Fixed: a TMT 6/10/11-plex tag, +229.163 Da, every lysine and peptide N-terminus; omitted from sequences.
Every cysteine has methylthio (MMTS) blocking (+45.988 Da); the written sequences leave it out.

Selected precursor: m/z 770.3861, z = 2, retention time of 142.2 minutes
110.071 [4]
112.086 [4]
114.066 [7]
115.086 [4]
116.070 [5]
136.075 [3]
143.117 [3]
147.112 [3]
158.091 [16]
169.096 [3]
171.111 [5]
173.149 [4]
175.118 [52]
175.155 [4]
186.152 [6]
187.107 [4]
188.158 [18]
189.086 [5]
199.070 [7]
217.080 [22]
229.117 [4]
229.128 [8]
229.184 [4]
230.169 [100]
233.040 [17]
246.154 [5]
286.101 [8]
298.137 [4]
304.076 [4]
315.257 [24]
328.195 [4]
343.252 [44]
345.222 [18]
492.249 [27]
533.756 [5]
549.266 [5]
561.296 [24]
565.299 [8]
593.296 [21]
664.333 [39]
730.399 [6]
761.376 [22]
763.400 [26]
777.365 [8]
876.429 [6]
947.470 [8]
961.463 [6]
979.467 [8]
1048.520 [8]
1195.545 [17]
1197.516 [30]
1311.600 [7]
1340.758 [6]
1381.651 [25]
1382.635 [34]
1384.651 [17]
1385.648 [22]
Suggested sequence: LCTAVSESEVAR
Assignment confidence: very high, 99%
PTMs: only the fixed ones; Mass error: -3.8 ppm; Intensity explained: 73%; Backbone bonds with an ion: 9 of 11; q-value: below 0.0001; From protein: Mitochondrial-processing peptidase subunit beta (Pmpcb, Q03346); Location: 388-399; Organism: Rattus norvegicus
Annotated peaks:
110.071 [4] "?"
112.086 [4] "immonium R-NH3"
114.066 [7] "?"
115.086 [4] "?"
116.070 [5] "?"
136.075 [3] "?"
143.117 [3] "internal-AV-CO"
147.112 [3] "?"
158.091 [16] "y1-NH3"
169.096 [3] "internal-VS-H2O"
171.111 [5] "internal-AV"
173.149 [4] "?"
175.118 [52] "y1"
175.155 [4] "?"
186.152 [6] "?"
187.107 [4] "internal-VS"
188.158 [18] "?"
189.086 [5] "internal-SE-CO"
199.070 [7] "internal-SE-H2O"
217.080 [22] "internal-SE"
229.117 [4] "internal-EV"
229.128 [8] "y2-NH3"
229.184 [4] "?"
230.169 [100] "tag ion"
233.040 [17] "?"
246.154 [5] "y2"
286.101 [8] "?"
298.137 [4] "?"
304.076 [4] "?"
315.257 [24] "a1"
328.195 [4] "y3-NH3"
343.252 [44] "b1"
345.222 [18] "y3"
492.249 [27] "b2"
533.756 [5] "?"
549.266 [5] "?"
561.296 [24] "y5"
565.299 [8] "a3"
593.296 [21] "b3"
664.333 [39] "b4"
730.399 [6] "?"
761.376 [22] "prec-H2O 2+"
763.400 [26] "b5"
777.365 [8] "y7"
876.429 [6] "y8"
947.470 [8] "y9"
961.463 [6] "b7-H2O"
979.467 [8] "b7"
1048.520 [8] "y10"
1195.545 [17] "b9"
1197.516 [30] "y11"
1311.600 [7] "?"
1340.758 [6] "?"
1381.651 [25] "?"
1382.635 [34] "?"
1384.651 [17] "?"
1385.648 [22] "?"

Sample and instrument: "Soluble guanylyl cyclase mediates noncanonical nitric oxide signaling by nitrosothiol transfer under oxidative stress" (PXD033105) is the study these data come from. Species listed for the study: Mus musculus and Rattus norvegicus. Proteolytic enzyme: trypsin. Instrument = Q Exactive HF.